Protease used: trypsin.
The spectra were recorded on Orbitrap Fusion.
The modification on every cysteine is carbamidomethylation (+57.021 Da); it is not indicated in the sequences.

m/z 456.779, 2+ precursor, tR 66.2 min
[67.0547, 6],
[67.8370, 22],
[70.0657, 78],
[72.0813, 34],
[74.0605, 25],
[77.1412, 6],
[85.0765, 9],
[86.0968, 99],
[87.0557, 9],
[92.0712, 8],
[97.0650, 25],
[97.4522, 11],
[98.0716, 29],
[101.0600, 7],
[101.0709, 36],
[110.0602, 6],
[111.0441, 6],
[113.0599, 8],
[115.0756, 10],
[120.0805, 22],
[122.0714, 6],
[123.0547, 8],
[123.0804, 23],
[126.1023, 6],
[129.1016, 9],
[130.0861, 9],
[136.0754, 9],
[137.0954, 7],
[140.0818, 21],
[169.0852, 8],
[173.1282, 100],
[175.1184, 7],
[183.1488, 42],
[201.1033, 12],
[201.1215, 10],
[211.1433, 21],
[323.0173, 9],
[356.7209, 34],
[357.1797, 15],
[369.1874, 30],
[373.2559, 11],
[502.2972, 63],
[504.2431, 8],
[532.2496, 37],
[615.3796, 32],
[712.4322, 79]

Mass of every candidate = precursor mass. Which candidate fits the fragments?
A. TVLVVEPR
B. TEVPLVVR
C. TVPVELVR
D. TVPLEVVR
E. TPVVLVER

Choose D, TVPLEVVR. b and y ions matched to peaks: 4 for A, 2 for B, 5 for C, 7 for D and 2 for E.

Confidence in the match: 98%
Peak identities:
  70.0657 P immonium
  72.0813 V immonium
  74.0605 a1
  86.0968 L/I immonium
  173.1282 a2
  175.1184 y1
  183.1488 int PL-28
  201.1215 b2
  211.1433 int PL
  356.7209 y6^2
  373.2559 y3
  502.2972 y4
  615.3796 y5
  712.4322 y6